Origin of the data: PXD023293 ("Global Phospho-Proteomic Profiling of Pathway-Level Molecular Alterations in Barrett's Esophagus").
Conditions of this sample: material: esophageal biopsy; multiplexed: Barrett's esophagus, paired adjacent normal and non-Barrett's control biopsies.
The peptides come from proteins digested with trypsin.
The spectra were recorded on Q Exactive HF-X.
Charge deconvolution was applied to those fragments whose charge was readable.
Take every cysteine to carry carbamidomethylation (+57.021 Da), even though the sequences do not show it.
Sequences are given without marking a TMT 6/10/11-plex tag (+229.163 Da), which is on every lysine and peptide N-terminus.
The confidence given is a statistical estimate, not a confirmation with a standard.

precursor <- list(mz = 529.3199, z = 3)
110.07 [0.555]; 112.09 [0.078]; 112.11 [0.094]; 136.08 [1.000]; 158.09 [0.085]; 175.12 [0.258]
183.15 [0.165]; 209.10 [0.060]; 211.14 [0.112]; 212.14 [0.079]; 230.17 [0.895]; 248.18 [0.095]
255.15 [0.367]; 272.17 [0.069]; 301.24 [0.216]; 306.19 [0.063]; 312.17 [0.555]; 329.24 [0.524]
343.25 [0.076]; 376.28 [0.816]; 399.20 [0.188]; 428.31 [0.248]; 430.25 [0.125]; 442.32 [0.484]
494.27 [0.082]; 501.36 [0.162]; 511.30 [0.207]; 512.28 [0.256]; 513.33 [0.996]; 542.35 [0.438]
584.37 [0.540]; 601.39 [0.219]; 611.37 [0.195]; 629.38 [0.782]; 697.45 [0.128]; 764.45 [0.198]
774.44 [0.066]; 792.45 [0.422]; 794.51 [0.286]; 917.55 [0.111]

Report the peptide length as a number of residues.
The peptide is 10 residues long.

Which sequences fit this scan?
VVNSYPLAHK
Confidence in the match: firm

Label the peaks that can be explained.
110.07: H immonium
136.08: Y immonium
183.15: PL-CO internal
209.10: AH internal
211.14: PL internal
230.17: intact tag
301.24: a1
329.24: b1
376.28: y1
428.31: b2
513.33: y2
542.35: b3
584.37: y3
601.39: a4
611.37: b4-H2O
629.38: b4
697.45: y4
764.45: a5
774.44: b5-H2O
792.45: b5
794.51: y5

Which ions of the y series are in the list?
y1, y2, y3, y4 and y5.